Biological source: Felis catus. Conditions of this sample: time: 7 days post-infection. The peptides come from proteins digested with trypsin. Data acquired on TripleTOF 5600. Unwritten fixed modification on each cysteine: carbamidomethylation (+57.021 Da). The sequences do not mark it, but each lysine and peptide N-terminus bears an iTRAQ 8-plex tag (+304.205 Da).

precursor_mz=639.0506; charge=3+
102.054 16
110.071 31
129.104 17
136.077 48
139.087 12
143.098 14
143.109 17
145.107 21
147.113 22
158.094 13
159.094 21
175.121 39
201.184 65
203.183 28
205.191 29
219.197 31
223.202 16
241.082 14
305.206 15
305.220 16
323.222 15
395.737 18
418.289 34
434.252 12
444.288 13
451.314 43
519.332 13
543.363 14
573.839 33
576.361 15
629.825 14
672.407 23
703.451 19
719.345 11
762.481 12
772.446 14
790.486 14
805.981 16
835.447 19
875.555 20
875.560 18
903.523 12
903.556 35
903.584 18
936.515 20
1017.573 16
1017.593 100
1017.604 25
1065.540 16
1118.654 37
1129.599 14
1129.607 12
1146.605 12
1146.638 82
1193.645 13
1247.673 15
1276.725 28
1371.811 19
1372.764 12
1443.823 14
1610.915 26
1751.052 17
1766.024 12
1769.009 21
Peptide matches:
* LKETYEALLAR 0.99
Mods: only the fixed ones
Elemental formula: C73[13C]14H147N21[15N]2O24
Calculated monoisotopic mass: 1914.1400 Da
Precursor error: -5.2 ppm
Explained intensity: 16%
Bonds covered: 7 of 10
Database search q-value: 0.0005
From protein: Structural maintenance of chromosomes protein (SMC2, A0ABI7WPC4)
Residues: 492-502
Neutral mass: 1914.130 Da
Identified fragments: 102.054 [immonium E], 136.077 [immonium Y], 158.094 [y1-NH3], 175.121 [y1], 418.289 [b1], 543.363 [y5], 672.407 [y6], 936.515 [y8], 1065.540 [y9], 1443.823 [b7]